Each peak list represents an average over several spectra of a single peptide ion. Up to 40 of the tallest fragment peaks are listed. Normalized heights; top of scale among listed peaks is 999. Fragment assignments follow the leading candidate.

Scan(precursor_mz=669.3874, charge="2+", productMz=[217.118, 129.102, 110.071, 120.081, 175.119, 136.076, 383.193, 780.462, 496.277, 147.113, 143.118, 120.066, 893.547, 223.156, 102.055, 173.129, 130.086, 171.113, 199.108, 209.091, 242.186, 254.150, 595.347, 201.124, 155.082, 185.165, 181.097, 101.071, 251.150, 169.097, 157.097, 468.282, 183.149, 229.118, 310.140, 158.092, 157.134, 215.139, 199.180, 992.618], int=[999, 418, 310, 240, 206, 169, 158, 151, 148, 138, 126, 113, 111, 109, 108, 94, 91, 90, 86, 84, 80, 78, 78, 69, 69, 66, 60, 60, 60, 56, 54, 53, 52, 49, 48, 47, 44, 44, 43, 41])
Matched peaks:
y1 +T: 120.066
y2 +P: 217.118
b2 +GV: 157.097
b8: 780.462
b9 +L: 893.547
b10 +V: 992.618
y1-H2O: 102.055
y2-H2O: 199.108
a2: 129.102
a3: 242.186
int. PG: 155.082
int. VE-CO: 201.124
int. VE: 229.118
int. PGV: 254.150
int. PGVE: 383.193
int. PGVEL: 496.277
int. PGVELV: 595.347
Top hit: GVLKPGVELVEPT
Match probability: 0.99
Elemental formula: C61H104N14O19; Calculated monoisotopic mass: 1336.7602 Da; Protein match: Cysteine synthase A (cysK, P0ABK5); Protein positions: 57-69; Organism: Escherichia coli; Order not fixed by the main ion series: G1-V2, L3-E8

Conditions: The sample was obtained from Escherichia coli. Method used for fragmentation: HCD.